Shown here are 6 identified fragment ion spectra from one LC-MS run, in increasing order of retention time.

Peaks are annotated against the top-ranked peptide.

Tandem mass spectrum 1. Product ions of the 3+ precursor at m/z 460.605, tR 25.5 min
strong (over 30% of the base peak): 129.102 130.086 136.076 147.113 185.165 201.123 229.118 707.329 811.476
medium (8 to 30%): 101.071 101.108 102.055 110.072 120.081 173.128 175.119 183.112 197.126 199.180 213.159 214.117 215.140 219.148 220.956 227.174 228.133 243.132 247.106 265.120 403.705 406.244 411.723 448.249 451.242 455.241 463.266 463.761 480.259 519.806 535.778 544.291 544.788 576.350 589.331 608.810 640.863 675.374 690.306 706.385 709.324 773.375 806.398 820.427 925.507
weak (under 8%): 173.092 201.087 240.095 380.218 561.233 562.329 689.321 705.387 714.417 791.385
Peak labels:
101.108  immonium K
102.055  immonium E
129.102  y1-H2O
130.086  y1-NH3
147.113  y1
201.123  a2
229.118  b2
406.244  y7^2
463.266  y8^2
480.259  internal PPRE
519.806  y9^2
544.291  b10-H2O^2
544.788  b10-NH3^2
576.350  y10^2
640.863  y11^2
714.417  y6
811.476  y7
925.507  y8
First choice: VEILNPPREGKK, probability 99%
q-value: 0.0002
Protein: Ubiquitin-like domain-containing CTD phosphatase 1 (UBLCP1, Q8WVY7)
Protein positions: 127-138

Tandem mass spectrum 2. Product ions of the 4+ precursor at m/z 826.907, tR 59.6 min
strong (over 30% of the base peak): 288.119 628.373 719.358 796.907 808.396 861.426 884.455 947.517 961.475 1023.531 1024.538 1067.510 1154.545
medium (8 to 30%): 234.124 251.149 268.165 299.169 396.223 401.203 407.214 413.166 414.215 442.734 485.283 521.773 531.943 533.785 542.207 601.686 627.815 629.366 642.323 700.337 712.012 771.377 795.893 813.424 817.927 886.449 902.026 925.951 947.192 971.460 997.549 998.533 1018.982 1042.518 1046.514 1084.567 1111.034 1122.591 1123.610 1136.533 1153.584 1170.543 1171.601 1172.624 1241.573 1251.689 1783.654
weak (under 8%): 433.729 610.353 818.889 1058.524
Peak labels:
407.214  b8^2
413.166  internal PDAE
433.729  b9-H2O^2
442.734  b9^2
485.283  y5
521.773  y11^2
533.785  b11-H2O^2
542.207  internal PDAEE
627.815  y13^2
700.337  b7
712.012  y21^3
719.358  b15-NH3^2
796.907  y16^2
813.424  b8
861.426  y17^2
884.455  b9
925.951  y18^2
961.475  y19^2
997.549  b10
1018.982  y20^2
1024.538  y11-H2O
1042.518  y11
1058.524  y21-H2O^2
1067.510  y21^2
1084.567  b11
1111.034  y22^2
1153.584  b12-H2O
1154.545  y23^2
1171.601  b12
First choice: SGRNDGLLALSSPDAEEPQLPDGTGREGPAAAR, probability 85%
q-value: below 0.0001
Protein: Isoform 5 of Protein transport protein Sec16A (SEC16A, O15027-5)
Protein positions: 2242-2274

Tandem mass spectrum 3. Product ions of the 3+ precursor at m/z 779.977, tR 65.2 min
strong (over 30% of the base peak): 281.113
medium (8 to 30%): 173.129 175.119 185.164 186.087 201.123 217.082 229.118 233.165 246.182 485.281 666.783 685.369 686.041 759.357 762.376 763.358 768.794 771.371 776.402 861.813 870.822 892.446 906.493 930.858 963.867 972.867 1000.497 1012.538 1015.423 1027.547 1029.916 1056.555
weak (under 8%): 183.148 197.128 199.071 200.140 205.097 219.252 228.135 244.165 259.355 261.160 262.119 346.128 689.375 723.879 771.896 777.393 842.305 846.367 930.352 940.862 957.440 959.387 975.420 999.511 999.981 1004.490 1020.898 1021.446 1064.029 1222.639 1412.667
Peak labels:
217.082  a2
262.119  internal GFG
281.113  y2
759.357  b6
768.794  b13^2
842.305  b14^2
861.813  b15-H2O^2
870.822  b15^2
963.867  b17-H2O^2
972.867  b17^2
975.420  b8
1020.898  b18-NH3^2
First choice: DEKKEESEESDDDM(+15.99)GFGLFD, probability 90%
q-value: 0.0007
Protein: Large ribosomal subunit protein P2 (RPLP2, P05387)
Protein positions: 96-115

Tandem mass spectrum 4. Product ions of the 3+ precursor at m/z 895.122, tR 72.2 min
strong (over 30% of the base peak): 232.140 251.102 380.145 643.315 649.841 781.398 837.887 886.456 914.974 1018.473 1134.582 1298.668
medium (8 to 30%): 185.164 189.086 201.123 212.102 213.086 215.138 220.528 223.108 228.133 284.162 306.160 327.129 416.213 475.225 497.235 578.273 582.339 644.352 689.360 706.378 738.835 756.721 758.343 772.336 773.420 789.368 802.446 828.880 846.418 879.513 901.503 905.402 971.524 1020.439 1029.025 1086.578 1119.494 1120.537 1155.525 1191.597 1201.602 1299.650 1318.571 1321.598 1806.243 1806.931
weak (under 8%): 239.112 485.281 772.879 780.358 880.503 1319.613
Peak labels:
189.086  b2
232.140  y2
284.162  b3-H2O
327.129  internal PND
416.213  b4
497.235  internal PNDLG
772.879  y13-NH3^2
781.398  y13^2
886.456  y15^2
914.974  y16^2
971.524  y17^2
1029.025  y18^2
1134.582  y20^2
1191.597  y21^2
1201.602  b12-H2O
1298.668  b13-H2O
1299.650  b13-NH3
First choice: TSLNPNDLGPLPPGWEERIHLDGR, probability 90%
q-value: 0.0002
Protein: E3 ubiquitin-protein ligase NEDD4-like (NEDD4L, Q96PU5)
Protein positions: 540-563

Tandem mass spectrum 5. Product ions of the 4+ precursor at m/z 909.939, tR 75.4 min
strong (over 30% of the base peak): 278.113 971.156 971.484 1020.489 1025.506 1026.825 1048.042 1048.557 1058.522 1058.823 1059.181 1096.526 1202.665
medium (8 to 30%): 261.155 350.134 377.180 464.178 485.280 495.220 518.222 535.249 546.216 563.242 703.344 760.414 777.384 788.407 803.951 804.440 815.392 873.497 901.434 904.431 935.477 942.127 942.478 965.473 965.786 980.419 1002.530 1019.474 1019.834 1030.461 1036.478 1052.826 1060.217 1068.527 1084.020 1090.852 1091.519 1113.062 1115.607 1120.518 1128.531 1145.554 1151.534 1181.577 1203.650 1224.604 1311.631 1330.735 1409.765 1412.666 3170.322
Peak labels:
261.155  y2
350.134  b3
377.180  internal YNV
464.178  b4
535.249  a5
546.216  b5-NH3
563.242  b5
760.414  y6
803.951  y13^2
873.497  y7
942.127  y23^3
971.156  y24^3
971.484  y24^3 isotope
1002.530  y8
1025.506  y25^3
1048.042  y17^2
1058.522  y26^3
1096.526  y27^3
1115.607  y9
1202.665  y10
1224.604  y20^2
1330.735  y11
First choice: GEYNVYSTFQSHEPEFDYLKSLEIEEKINK, probability 90%
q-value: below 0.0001

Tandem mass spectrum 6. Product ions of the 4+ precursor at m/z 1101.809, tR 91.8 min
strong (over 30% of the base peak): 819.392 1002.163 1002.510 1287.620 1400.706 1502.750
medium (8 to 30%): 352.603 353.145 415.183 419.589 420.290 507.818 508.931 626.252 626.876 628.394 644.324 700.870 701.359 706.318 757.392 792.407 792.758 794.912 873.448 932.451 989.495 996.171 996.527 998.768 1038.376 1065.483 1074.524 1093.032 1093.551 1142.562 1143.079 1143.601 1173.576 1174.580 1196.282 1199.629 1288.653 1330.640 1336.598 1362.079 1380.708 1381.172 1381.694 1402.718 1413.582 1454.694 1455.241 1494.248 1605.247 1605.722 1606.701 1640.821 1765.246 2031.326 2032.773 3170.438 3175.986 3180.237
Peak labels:
415.183  b4
644.324  b13^2
700.870  b14^2
706.318  b7
819.392  b8
873.448  b17^2
1002.163  y25^3
1074.524  b11
1142.562  y19^2
1173.576  b12
1174.580  b12 isotope
1287.620  b13
1380.708  y23^2
1400.706  b14
1494.248  y25-NH3^2
1502.750  y25^2
First choice: DGIEPGHIPGTVNIPFTDFLSQEGLEKSPEEIRHLFQEK, probability 90%
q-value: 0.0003
Protein: 3-mercaptopyruvate sulfurtransferase (MPST, P25325)
Protein positions: 198-236

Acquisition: Species: Homo sapiens. Experimental condition: strain: HEK293; material: cell lysate; extract: GFP-Trap affinity pull-down. The peptides come from proteins digested with trypsin. Spectra were recorded on Q Exactive HF-X using HCD fragmentation.